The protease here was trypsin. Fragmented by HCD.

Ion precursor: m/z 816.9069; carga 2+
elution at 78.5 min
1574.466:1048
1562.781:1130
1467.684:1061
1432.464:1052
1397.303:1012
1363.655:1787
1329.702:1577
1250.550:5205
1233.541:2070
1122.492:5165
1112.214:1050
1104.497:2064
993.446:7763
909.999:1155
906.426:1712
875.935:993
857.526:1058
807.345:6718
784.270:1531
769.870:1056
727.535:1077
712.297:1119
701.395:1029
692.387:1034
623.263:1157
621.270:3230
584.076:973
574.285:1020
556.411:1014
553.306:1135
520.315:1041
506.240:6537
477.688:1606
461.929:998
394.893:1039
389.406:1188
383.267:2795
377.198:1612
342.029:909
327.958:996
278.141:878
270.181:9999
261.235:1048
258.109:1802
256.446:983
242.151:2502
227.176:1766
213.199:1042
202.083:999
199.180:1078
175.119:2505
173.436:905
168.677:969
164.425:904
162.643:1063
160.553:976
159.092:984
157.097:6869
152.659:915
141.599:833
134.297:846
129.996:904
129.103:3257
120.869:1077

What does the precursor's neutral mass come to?
1631.799 Da = 2 × (m/z − 1.00728).

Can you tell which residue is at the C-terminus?
Arginine, written R.

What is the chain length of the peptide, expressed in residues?
The peptide has 13 residues.

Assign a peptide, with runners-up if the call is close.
{"[+43.0058]-LLIQESVWDEAMR": "99%"}

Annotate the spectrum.
y1 175.119 | y3 377.198 | y4 506.240 | y5 621.270 | y6 807.345 | y7 906.426 | y8 993.446 | y9 1122.492 | y10 1250.550 | b1 157.097 | b2 270.181 | b3 383.267 | a1 129.103 | internal-LI-CO 199.180 | internal-LI 227.176 | internal-IQ 242.151 | internal-QE 258.109 | immonium W 159.092

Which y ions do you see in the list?
y1, y3, y4, y5, y6, y7, y8, y9 and y10.

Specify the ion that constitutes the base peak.
The identity of the m/z 270.181 peak is b2: the first 2 residues (LL), charge 1+.

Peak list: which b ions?
b1, b2 and b3.

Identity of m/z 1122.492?
The peak at m/z 1122.492 comes from y9, that is, the last 9 residues (ESVWDEAMR), charge 1+.